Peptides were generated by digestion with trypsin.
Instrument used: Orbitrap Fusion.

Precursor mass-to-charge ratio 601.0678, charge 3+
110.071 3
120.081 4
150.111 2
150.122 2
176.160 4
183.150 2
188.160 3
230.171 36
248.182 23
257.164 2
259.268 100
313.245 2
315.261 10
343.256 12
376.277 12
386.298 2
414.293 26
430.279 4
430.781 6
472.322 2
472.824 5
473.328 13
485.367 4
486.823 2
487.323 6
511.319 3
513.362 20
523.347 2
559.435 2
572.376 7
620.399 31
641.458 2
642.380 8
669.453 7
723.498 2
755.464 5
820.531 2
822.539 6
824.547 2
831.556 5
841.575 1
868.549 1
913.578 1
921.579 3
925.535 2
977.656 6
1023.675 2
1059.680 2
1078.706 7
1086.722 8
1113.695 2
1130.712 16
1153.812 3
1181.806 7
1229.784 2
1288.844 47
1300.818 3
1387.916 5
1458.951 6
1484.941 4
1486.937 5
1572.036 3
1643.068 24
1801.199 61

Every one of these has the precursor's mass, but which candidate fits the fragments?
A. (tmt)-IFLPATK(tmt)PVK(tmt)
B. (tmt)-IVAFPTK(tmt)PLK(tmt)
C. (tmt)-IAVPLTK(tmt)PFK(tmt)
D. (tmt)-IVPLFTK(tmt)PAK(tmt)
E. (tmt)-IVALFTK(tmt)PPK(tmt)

C.

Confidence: 99%
Peaks accounted for:
y1: 376.277
y2: 523.347
y3: 620.399
y4: 977.656
y5: 1078.706
y7: 1288.844
y8: 1387.916
y9: 1458.951
b1: 343.256
b2: 414.293
b3: 513.362
b5: 723.498
b6: 824.547
b7: 1181.806
a1: 315.261
a2: 386.298
a3: 485.367
a7: 1153.812
prec: 1801.199
int(PLTK(tmt)): 669.453
int(PLTK(tmt)PF): 913.578
imm F: 120.081
tag ion: 230.171